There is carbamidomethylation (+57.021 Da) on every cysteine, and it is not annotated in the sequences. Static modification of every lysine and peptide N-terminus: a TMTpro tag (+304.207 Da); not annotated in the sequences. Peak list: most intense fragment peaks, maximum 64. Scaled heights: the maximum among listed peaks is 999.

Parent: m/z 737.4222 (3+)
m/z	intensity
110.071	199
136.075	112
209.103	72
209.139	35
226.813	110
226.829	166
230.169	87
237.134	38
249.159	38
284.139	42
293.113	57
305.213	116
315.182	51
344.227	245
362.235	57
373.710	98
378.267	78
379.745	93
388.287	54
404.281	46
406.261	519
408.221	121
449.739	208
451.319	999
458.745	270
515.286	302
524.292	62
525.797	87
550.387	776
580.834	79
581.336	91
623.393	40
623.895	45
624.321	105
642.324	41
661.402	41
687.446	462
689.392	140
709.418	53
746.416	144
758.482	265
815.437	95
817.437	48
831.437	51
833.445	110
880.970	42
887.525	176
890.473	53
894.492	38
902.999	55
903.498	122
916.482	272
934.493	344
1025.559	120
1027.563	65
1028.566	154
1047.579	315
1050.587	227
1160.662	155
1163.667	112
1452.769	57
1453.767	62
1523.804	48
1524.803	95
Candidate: TPWGSTIIYEAHVK
Estimated probability: 99%
PTMs: only the fixed ones; Chemical formula: C91[13C]14H162N20[15N]4O27; Precursor error: +2.5 ppm; Intensity explained: 70%; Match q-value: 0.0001; Order not shown by the fragments: P2-W3
Peak annotations:
* 110.071 = Imm-H
* 136.075 = Imm-Y
* 209.103 = AH internal
* 209.139 = HV-CO internal
* 237.134 = HV internal
* 284.139 = PW internal
* 293.113 = YE internal
* 305.213 = whole tag
* 344.227 = y3(2+)
* 378.267 = a1
* 379.745 = y4(2+)
* 406.261 = b1
* 451.319 = y1
* 525.797 = y6(2+)
* 550.387 = y2
* 642.324 = PWGSTI internal
* 661.402 = a3
* 687.446 = y3
* 689.392 = b3
* 746.416 = b4
* 758.482 = y4
* 815.437 = b5-H2O
* 833.445 = b5
* 887.525 = y5
* 894.492 = y13-NH3(2+)
* 902.999 = y13(2+)
* 916.482 = b6-H2O
* 934.493 = b6
* 1047.579 = b7
* 1050.587 = y6
* 1160.662 = b8
* 1163.667 = y7
* 1452.769 = b10
* 1453.767 = b10 iso1
* 1523.804 = b11

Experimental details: Digestion: trypsin. Acquisition was done on Orbitrap Fusion Lumos.